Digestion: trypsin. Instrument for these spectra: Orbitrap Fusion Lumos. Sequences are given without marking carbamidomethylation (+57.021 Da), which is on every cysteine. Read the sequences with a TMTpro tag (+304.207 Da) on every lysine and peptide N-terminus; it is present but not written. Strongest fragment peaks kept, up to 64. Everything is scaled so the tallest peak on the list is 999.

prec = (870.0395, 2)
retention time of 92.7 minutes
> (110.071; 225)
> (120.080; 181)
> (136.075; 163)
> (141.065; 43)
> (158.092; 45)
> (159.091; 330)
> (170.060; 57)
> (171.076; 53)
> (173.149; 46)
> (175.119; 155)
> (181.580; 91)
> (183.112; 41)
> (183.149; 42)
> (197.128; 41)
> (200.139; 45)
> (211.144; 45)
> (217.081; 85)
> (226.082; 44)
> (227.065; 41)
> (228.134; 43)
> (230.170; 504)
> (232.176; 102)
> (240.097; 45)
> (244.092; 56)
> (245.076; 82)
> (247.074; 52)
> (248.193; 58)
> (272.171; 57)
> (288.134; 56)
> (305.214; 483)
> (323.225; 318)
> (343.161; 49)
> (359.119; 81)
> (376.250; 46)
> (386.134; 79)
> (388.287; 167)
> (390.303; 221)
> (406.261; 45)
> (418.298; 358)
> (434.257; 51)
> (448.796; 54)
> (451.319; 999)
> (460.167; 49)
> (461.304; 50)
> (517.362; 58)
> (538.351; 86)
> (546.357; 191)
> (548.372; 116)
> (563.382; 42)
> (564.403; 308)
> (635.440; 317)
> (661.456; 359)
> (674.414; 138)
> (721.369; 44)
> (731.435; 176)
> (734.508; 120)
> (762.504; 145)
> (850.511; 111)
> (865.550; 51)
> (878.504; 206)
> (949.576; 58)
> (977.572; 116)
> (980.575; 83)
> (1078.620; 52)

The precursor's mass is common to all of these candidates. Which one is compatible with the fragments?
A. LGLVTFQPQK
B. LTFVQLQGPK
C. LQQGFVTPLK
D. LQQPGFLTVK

LQQGFVTPLK, listed as C. The matched b and y ions number 2 for A, 3 for B, 11 for C and 4 for D.

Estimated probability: 0.99
Fragment assignments:
120.08,imm. F
305.21,whole tag
390.30,a1
418.30,b1
451.32,y1
546.36,b2
564.40,y2
661.46,y3
674.41,b3
731.44,b4
762.50,y4
850.51,a5
878.50,b5
949.58,a6
977.57,b6
1078.62,b7